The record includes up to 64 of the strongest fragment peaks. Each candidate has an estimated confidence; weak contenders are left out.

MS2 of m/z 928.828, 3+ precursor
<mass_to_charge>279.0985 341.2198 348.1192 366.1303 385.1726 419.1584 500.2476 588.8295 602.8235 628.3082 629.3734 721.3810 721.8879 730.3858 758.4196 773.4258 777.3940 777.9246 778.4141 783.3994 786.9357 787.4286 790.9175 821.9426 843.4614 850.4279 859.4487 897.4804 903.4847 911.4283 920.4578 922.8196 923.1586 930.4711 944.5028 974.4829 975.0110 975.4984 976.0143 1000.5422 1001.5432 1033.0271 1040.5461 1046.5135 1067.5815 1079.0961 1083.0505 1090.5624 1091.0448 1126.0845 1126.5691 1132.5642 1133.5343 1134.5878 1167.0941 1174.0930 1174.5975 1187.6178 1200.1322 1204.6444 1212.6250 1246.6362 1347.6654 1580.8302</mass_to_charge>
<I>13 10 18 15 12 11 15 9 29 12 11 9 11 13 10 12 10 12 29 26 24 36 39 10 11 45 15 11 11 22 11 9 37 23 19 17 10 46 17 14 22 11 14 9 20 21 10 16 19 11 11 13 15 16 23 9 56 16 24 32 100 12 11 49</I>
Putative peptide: AGEKNQGVIGLHPGTIPDEIEAGLNVR
Reliability: 90%
Modified residues: none
Molecular formula: C120H198N36O40
Calculated mass: 2783.4566 Da
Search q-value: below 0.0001
Protein match: Cyclic nucleotide-binding domain protein (MXAN_6248, Q1CYZ6)
Precursor neutral mass: 2783.462 Da
Residues whose order the peaks leave open: A1-K4, G7-I9, G10-L11, P13-T15, P17-D18, E19-I20, A22-R27
Interpreted peaks:
500.2476 → b5
602.8235 → b12^2+
628.3082 → b6
629.3734 → y6
721.3810 → b15-H2O^2+
721.8879 → b15-H2O^2+ iso1
730.3858 → b15^2+
758.4196 → y7
777.9246 → b16-H2O^2+
778.4141 → b16-NH3^2+
786.9357 → b16^2+
790.9175 → y15^2+
859.4487 → y16^2+
897.4804 → b9
922.8196 → prec-H2O^3+
923.1586 → prec-NH3^3+
944.5028 → y18^2+
1000.5422 → y9
1067.5815 → b11
1079.0961 → y21^2+
1187.6178 → b12-NH3
1200.1322 → y23^2+
1204.6444 → b12
1212.6250 → y11
1580.8302 → y15

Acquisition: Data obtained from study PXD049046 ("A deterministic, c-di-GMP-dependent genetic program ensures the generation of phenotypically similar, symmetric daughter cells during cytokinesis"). In terms of species, the sample is from Myxococcus xanthus. Recorded for this sample: material: cells; treatment: biotin 100 µM and cephalexin 35 µg/ml; time: 4 h; medium: 1% CTT liquid medium; extract: streptavidin enrichment of biotinylated proteins, on-bead tryptic digest. Cleaved with trypsin. How were the spectra acquired? On Orbitrap Exploris 480, using HCD.